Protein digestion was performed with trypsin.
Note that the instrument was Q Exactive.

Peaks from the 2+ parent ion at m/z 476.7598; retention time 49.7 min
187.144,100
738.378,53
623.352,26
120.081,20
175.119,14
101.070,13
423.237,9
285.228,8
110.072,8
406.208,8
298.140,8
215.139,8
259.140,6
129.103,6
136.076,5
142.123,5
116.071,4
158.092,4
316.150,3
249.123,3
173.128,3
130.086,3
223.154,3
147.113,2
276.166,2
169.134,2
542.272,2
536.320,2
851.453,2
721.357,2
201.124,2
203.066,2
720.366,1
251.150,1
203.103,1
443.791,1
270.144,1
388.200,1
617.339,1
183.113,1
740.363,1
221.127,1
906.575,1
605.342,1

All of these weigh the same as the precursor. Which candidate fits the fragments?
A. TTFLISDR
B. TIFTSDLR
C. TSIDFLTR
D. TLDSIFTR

Option: D; peptide: TLDSIFTR.

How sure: 99%
Fragment annotation: 120.081 immonium F, 158.092 y1-NH3, 173.128 internal SI-CO, 175.119 y1, 183.113 internal SI-H2O, 187.144 a2, 201.124 internal SI, 203.066 internal DS, 215.139 b2, 221.127 internal FT-CO, 249.123 internal FT, 259.140 y2-NH3, 276.166 y2, 298.140 internal LDS-H2O, 316.150 internal LDS, 406.208 y3-NH3, 423.237 y3, 536.320 y4, 605.342 y5-H2O, 623.352 y5, 720.366 y6-H2O, 721.357 y6-NH3, 738.378 y6, 851.453 y7